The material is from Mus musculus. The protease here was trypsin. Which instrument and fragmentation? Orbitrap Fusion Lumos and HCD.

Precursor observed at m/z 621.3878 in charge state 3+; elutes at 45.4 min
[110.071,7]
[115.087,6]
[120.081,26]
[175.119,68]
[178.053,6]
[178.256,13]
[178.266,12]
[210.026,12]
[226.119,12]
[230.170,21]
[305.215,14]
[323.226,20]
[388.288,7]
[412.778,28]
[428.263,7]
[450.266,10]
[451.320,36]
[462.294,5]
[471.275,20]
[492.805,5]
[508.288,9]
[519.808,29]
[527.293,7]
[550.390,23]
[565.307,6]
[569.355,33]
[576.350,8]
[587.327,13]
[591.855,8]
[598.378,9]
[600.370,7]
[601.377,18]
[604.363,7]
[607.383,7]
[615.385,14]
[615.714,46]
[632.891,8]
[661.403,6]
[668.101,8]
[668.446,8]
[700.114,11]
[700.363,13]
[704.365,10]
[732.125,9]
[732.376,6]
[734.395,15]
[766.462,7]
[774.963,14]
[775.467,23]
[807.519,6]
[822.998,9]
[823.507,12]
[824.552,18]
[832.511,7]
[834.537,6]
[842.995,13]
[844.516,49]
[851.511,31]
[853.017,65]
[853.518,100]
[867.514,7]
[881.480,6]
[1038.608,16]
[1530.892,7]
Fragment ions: y1 (175.119), y5 (598.378), y7 (824.552), y7²⁺ (412.778), b3²⁺ (462.294), b4 (1038.608), b4²⁺ (519.808), b5²⁺ (576.350), b6²⁺ (632.891), b7²⁺ (661.403), b10²⁺ (844.516), y7-NH3 (807.519), precursor-H2O³⁺ (615.385), precursor-NH3³⁺ (615.714), cleaved tag (305.215)
Proposed peptide: [+304.2071]-K[+304.2071]GEDILGPLRR - very high, 99%
PTMs: a TMTpro tag on the N-terminus and a TMTpro tag on K1
Molecular formula: C70[13C]14H146N20[15N]4O22
Calculated monoisotopic mass: 1861.1395 Da
Matched intensity: 30%
Bond coverage: 6 of 10
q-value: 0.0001
Protein match: Methionine--tRNA ligase, cytoplasmic (Mars1, Q68FL6)
Protein positions: 109-119